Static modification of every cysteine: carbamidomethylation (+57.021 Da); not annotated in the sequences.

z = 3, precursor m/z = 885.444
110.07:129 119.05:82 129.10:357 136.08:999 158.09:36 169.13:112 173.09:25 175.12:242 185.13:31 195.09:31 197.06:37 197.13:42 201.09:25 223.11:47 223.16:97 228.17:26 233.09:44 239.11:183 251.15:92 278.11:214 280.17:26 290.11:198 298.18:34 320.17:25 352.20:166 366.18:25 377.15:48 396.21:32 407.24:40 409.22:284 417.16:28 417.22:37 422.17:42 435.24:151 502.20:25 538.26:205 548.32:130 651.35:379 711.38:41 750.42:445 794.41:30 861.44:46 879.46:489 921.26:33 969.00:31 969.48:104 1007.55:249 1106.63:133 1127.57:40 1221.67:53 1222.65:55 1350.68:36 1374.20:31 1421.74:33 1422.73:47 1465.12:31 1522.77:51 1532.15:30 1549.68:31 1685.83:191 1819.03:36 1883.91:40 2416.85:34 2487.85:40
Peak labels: Imm-H = 110.07; Imm-Y = 136.08; y1-NH3 = 158.09; PV-CO internal = 169.13; TA internal = 173.09; y1 = 175.12; PV internal = 197.13; AQ[+0.9840] internal = 201.09; HI-CO internal = 223.16; VK internal = 228.17; TH internal = 239.11; HI internal = 251.15; YN internal = 278.11; PVT-H2O internal = 280.17; b3-H2O = 290.11; PVT internal = 298.18; THI internal = 352.20; y3 = 409.22; TAQ[+0.9840]D internal = 417.16; b4 = 422.17; PVTH internal = 435.24; b5-NH3 = 502.20; y4 = 538.26; PVTHI internal = 548.32; y5 = 651.35; y12++ = 711.38; y6 = 750.42; y7-H2O = 861.44; y7 = 879.46; b9 = 969.48; y8 = 1007.55; y9 = 1106.63; y10 = 1221.67; y11 = 1350.68; y12 = 1421.74; y12 13C = 1422.73; y13 = 1522.77; y14 = 1685.83
Call: GSYNPVTHIYTAQ[+0.9840]DVKEVIEYAR [99%]
Chemical formula: C119H180N30O39 | Theoretical neutral mass: 2653.3024 Da | Observed mass: 2653.310 Da | Stretches of unproven order: G1-N4, P5-I9, Y21-A22

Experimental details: Sample origin: Homo sapiens. The protease here was trypsin. Acquired with HCD fragmentation.